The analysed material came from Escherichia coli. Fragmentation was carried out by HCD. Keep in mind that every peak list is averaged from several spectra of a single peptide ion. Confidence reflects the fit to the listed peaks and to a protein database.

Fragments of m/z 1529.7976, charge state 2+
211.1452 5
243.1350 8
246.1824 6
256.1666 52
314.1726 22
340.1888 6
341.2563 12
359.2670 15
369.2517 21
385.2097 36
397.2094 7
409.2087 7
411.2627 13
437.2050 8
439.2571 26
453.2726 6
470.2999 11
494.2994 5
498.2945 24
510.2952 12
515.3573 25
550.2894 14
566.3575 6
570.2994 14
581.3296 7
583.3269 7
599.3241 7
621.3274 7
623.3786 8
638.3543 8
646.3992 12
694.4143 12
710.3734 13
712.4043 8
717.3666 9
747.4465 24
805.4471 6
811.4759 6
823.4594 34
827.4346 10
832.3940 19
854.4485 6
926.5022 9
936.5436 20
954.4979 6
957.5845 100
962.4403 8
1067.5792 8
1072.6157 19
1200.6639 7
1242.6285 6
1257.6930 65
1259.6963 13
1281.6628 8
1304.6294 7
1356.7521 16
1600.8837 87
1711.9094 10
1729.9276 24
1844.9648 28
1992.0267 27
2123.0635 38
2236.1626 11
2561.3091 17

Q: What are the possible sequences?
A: AIALEPDLIMFDEPFVGQDPITMGVLVK 0.99

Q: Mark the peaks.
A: 211.1452 -> int(PI), 243.1350 -> int(LE), 246.1824 -> y2, 256.1666 -> b3, 314.1726 -> int(ALE), 340.1888 -> int(LEP), 341.2563 -> y3-H2O, 359.2670 -> y3, 369.2517 -> b4, 439.2571 -> int(PDLI), 470.2999 -> a5, 498.2945 -> b5, 515.3573 -> y5, 570.2994 -> int(PDLIM), 599.3241 -> int(PITMGV), 646.3992 -> y6, 710.3734 -> b7, 717.3666 -> int(PDLIMF), 747.4465 -> y7, 805.4471 -> b8-H2O, 823.4594 -> b8, 936.5436 -> b9, 957.5845 -> y9, 1067.5792 -> b10, 1072.6157 -> y10, 1200.6639 -> y11, 1257.6930 -> y12, 1356.7521 -> y13, 1600.8837 -> y15, 1711.9094 -> y16-H2O, 1729.9276 -> y16, 1844.9648 -> y17, 1992.0267 -> y18, 2123.0635 -> y19, 2236.1626 -> y20, 2561.3091 -> y23